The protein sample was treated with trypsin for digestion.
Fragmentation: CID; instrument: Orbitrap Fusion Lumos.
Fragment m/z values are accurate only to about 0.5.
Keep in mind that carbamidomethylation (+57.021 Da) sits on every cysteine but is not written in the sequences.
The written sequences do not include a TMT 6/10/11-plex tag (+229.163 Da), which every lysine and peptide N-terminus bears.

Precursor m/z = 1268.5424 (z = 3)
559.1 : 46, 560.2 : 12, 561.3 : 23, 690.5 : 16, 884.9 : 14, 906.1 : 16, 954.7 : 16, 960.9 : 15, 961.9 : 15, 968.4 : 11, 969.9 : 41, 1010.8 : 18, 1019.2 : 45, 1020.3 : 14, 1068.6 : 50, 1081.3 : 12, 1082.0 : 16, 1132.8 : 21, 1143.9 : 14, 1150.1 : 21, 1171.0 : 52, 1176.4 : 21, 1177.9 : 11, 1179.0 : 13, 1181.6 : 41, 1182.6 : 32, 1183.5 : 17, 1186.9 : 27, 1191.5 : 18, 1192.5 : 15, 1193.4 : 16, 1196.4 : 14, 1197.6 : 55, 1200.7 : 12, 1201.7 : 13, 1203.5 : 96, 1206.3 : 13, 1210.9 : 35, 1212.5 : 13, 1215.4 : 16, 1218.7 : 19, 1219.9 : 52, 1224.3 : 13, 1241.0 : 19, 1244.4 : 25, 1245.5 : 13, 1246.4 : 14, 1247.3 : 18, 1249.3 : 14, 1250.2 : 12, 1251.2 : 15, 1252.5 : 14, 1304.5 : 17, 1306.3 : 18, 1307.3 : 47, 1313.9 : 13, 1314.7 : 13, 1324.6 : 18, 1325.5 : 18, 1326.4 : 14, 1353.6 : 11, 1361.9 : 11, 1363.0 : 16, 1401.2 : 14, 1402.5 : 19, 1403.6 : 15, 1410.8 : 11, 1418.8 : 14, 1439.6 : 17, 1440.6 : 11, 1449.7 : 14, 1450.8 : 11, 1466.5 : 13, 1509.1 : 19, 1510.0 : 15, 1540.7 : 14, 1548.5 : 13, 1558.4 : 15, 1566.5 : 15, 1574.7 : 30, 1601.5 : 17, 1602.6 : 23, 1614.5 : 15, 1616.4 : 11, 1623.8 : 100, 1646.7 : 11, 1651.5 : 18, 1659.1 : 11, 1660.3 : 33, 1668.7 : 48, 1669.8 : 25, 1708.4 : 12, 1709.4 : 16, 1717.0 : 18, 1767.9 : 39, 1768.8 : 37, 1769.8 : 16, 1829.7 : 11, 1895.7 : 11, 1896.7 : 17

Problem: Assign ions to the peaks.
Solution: y3 = 561.3, y4 = 690.5, y10 = 1402.5, y12 = 1646.7, y14^2 = 954.7, y15^2 = 1019.2, y16^2 = 1068.6, y17^2 = 1132.8, y22^2 = 1418.8, y25^2 = 1574.7, b3 = 559.1, b7 = 968.4, b9 = 1196.4, b10 = 1324.6, b11 = 1439.6, b12 = 1540.7, b13 = 1668.7, b14 = 1767.9, b15 = 1895.7, b19^2 = 1201.7, y15-H3PO4^2 = 969.9, y21^2 or b22-H2O^2 = 1361.9, y12-H3PO4 or b25-H2O^2 = 1548.5, b3+i = 560.2, b10+i = 1325.5, y10+i = 1403.6, b11+i = 1440.6, b13+i = 1669.8, b14+i = 1768.8

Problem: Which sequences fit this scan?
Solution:
1) AEEPPSQLDQDTQVQDM[+15.9949]DEGS[+79.9663]DDEEEGQK (prob. 99%)

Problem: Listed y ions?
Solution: y3, y4, y10, y12, y14, y15, y16, y17, y22 and y25.